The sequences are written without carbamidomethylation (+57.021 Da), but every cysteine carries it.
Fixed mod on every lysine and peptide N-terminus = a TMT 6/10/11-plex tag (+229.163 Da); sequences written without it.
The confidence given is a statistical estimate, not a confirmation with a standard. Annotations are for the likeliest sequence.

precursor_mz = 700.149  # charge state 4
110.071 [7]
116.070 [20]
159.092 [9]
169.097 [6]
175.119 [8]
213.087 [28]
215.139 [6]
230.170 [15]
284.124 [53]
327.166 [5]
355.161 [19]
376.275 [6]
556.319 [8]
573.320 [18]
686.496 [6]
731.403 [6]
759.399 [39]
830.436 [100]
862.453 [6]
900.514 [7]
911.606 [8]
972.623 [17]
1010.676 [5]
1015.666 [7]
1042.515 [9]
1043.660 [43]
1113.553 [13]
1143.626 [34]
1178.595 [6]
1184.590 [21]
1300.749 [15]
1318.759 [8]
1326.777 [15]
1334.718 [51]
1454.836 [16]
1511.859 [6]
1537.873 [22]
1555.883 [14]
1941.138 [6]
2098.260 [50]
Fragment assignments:
- internal PGE, 284.124
- b6, 1043.660
- y10, 1143.626
- b11-H2O, 1537.873
- internal APGE, 355.161
- b5, 972.623
- b10, 1454.836
- b9, 1326.777
- tag ion, 230.170
- b11, 1555.883
- y1, 175.119
- a6, 1015.666
- y7, 862.453
Interpretation: ASNIKAPGEQTVPALNLQNAFR (prob. 0.90)
Mods: only the fixed ones
Elemental formula: C118[13C]8H207N33[15N]2O36
Calculated monoisotopic mass: 2796.5652 Da
Intensity explained: 36%
Bond coverage: 8 of 21
Species: Homo sapiens
Observed mass: 2796.567 Da
Order taken from the database: A1-K5, P7-E9, P13-L15, N16-F21

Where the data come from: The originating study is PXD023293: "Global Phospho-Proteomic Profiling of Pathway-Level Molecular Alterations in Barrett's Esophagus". organism=Homo sapiens. Conditions of this sample: material: esophageal biopsy; multiplexed: Barrett's esophagus, paired adjacent normal and non-Barrett's control biopsies. Protein digestion was performed with trypsin. Instrument = Q Exactive HF-X. Charge deconvolution was applied to those fragments whose charge was readable.